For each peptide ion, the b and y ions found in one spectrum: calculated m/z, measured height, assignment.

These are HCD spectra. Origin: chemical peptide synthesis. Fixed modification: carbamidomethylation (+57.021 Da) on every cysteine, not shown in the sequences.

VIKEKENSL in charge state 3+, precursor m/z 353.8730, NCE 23
132.102   0.41 <y1>
213.160   0.26 <b2>
219.134   0.10 <y2>
299.700   0.02 <b5(2+)>
364.221   0.02 <b6(2+)>
421.243   0.08 <b7(2+)>
424.230   0.49 <y7(2+)>
464.759   0.34 <b8(2+)>
480.772   1.00 <y8(2+)>
590.314   0.03 <y5>
719.357   0.23 <y6>
847.452   0.10 <y7>

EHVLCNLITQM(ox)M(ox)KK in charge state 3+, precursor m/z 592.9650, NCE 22
147.113   0.07 <y1>
267.109   0.47 <b2>
366.177   0.27 <b3>
399.696   0.07 <y6(2+)>
433.713   0.13 <b7(2+)>
649.817   0.13 <y10(2+)>
697.337   0.07 <y5>
706.359   0.53 <y11(2+)>
753.335   0.13 <b6>
755.893   1.00 <y12(2+)>
798.385   0.40 <y6>
866.419   0.20 <b7>
911.469   0.13 <y7>

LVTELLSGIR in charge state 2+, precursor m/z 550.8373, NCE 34
175.119   0.06 <y1>
213.160   0.21 <b2>
314.207   0.04 <b3>
345.224   0.06 <y3>
432.257   0.20 <y4>
443.250   0.03 <b4>
545.341   0.29 <y5>
556.334   0.01 <b5>
658.425   0.35 <y6>
787.467   0.19 <y7>
888.515   1.00 <y8>
987.583   0.07 <y9>

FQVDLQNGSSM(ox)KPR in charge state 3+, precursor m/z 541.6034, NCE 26
272.172   0.04 <y2>
276.134   0.35 <b2>
375.203   0.04 <b3>
389.697   0.01 <y7(2+)>
446.719   0.03 <y8(2+)>
510.748   0.05 <y9(2+)>
567.290   0.13 <y10(2+)>
603.314   0.01 <b5>
624.804   0.31 <y11(2+)>
634.334   0.10 <y5>
674.338   1.00 <y12(2+)>
721.366   0.02 <y6>
738.367   0.08 <y13(2+)>
778.388   0.03 <y7>
892.431   0.05 <y8>

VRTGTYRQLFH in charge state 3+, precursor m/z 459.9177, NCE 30
156.077   0.88 <y1>
303.145   0.09 <y2>
417.733   0.09 <b7(2+)>
481.762   0.21 <b8(2+)>
515.294   0.05 <b5>
538.304   0.35 <b9(2+)>
544.288   0.02 <y4>
561.788   0.07 <y9(2+)>
611.838   1.00 <b10(2+)>

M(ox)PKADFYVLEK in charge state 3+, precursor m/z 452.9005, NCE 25
147.113   0.18 <y1>
195.123   0.02 <y3(2+)>
244.658   0.14 <y4(2+)>
276.155   0.22 <y2>
280.131   0.05 <b5(2+)>
326.189   0.14 <y5(2+)>
353.665   0.10 <b6(2+)>
389.239   0.70 <y3>
399.723   0.03 <y6(2+)>
435.197   0.06 <b7(2+)>
444.228   0.03 <b4>
484.731   0.03 <b8(2+)>
488.308   1.00 <y4>
556.803   0.01 <y9(2+)>
559.254   0.16 <b5>
605.329   0.18 <y10(2+)>
651.371   0.38 <y5>
706.323   0.57 <b6>
798.440   0.06 <y6>
869.386   0.32 <b7>
968.455   0.04 <b8>
984.504   0.04 <y8>

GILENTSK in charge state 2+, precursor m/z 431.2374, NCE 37
147.113   0.50 <y1>
171.113   0.57 <b2>
225.121   0.02 <y4(2+)>
234.145   0.77 <y2>
284.197   0.03 <b3>
335.193   0.66 <y3>
449.235   0.81 <y4>
578.278   0.79 <y5>
691.362   1.00 <y6>

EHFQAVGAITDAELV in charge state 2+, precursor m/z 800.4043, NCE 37
118.086   0.08 <y1>
231.170   0.35 <y2>
267.109   0.35 <b2>
385.185   0.06 <b7(2+)>
414.177   0.30 <b3>
420.704   0.17 <b8(2+)>
477.246   0.06 <b9(2+)>
527.769   0.08 <b10(2+)>
542.236   0.25 <b4>
585.283   0.14 <b11(2+)>
613.273   0.47 <b5>
712.341   0.48 <b6>
769.363   0.32 <b7>
840.400   1.00 <b8>
953.484   0.26 <b9>
1054.532   0.03 <b10>
1169.559   0.10 <b11>
1240.596   0.06 <b12>
1369.638   0.05 <b13>

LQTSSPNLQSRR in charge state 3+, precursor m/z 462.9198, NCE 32
175.119   0.04 <y1>
242.150   0.10 <b2>
435.749   0.16 <y7(2+)>
479.265   0.10 <y8(2+)>
522.781   0.22 <y9(2+)>
573.305   1.00 <y10(2+)>
637.334   0.17 <y11(2+)>
870.490   0.01 <y7>

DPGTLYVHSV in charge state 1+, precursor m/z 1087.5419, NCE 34
205.118   0.03 <y2>
213.087   0.05 <b2>
270.108   0.04 <b3>
342.177   1.00 <y3>
371.156   0.30 <b4>
441.246   0.21 <y4>
484.240   0.37 <b5>
604.309   0.17 <y5>
647.304   0.70 <b6>
717.393   0.06 <y6>
746.372   0.41 <b7>
818.441   0.04 <y7>
875.462   0.07 <y8>
883.431   0.15 <b8>
970.463   0.08 <b9>
972.515   0.54 <y9>

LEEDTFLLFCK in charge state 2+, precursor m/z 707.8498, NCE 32
147.113   0.19 <y1>
243.134   0.98 <b2>
307.143   0.86 <y2>
372.177   0.08 <b3>
454.212   1.00 <y3>
487.203   0.06 <b4>
567.296   0.60 <y4>
588.251   0.08 <b5>
680.380   0.45 <y5>
735.320   0.11 <b6>
827.448   0.27 <y6>
848.404   0.09 <b7>
928.496   0.32 <y7>
1043.523   0.37 <y8>
1172.566   0.87 <y9>
1301.608   0.24 <y10>

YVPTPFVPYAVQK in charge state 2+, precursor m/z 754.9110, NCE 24
263.139   0.12 <b2>
275.171   0.02 <y2>
461.239   0.03 <b4>
524.795   1.00 <y9(2+)>
575.319   0.07 <y10(2+)>
623.845   0.86 <y11(2+)>
673.379   0.03 <y12(2+)>
705.393   0.31 <y6>
804.461   0.07 <y7>
951.530   0.03 <y8>
1048.583   0.45 <y9>
1149.630   0.03 <y10>
1246.683   0.21 <y11>